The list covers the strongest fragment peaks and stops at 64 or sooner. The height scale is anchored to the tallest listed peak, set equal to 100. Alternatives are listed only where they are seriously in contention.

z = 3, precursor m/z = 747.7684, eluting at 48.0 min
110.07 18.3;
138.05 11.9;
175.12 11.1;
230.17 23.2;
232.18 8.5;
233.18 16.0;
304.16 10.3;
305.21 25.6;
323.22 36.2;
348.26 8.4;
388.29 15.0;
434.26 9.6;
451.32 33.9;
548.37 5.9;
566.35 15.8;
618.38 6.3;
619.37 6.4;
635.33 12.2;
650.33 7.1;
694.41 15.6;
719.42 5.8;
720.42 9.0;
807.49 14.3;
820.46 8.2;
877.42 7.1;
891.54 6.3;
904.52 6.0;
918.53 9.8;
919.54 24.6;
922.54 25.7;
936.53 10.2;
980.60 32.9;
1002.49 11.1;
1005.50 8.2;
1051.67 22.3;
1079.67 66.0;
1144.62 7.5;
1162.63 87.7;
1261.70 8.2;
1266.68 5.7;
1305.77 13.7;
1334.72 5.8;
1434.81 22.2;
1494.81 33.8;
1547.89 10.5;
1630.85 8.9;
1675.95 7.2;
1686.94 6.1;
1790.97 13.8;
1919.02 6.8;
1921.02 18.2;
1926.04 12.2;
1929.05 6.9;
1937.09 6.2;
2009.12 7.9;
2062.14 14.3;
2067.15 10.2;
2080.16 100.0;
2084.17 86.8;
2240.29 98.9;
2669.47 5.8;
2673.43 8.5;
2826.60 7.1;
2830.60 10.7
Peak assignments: 1162.63 (y7) | 1079.67 (b4) | 451.32 (y1) | 980.60 (b3) | 305.21 (tag ion) | 1051.67 (a4) | 1434.81 (b7) | 566.35 (y2) | 694.41 (y3) | 807.49 (y4) | 1790.97 (b10) | 1305.77 (b6) | 1547.89 (b8) | 936.53 (y5) | 434.26 (b1) | 1261.70 (y8) | 1144.62 (y7-H2O) | 1675.95 (b9) | 904.52 (y10^2)
Likeliest peptide: (tmtpro)-ENK(tmtpro)VPEELQDK(tmtpro) (confidence 99%)
Modifications: a TMTpro tag on the N-terminus, a TMTpro tag on K3 and a TMTpro tag on K11 | Theoretical neutral mass: 2240.2834 Da | Precursor mass error: -0.0 ppm | Explained intensity: 35% | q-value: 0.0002 | Observed mass: 2240.283 Da | Order not shown by the fragments: N2-K3, P5-E6

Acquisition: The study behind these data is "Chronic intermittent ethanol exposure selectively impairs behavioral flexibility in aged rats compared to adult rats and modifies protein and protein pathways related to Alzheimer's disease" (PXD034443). Taxonomy: Rattus norvegicus. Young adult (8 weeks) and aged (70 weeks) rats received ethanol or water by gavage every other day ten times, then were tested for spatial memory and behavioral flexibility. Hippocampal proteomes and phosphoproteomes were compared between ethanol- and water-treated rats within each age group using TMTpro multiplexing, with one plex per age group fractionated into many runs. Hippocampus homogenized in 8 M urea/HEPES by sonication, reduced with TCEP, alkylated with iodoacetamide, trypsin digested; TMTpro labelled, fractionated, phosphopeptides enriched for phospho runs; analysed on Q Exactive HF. Experimental condition: material: hippocampus; time: aged (70 weeks old at start); tmt mix: ethanol gavage and water gavage rats; fraction: 21. Digested with trypsin. Mass spectrometer used: Q Exactive HF.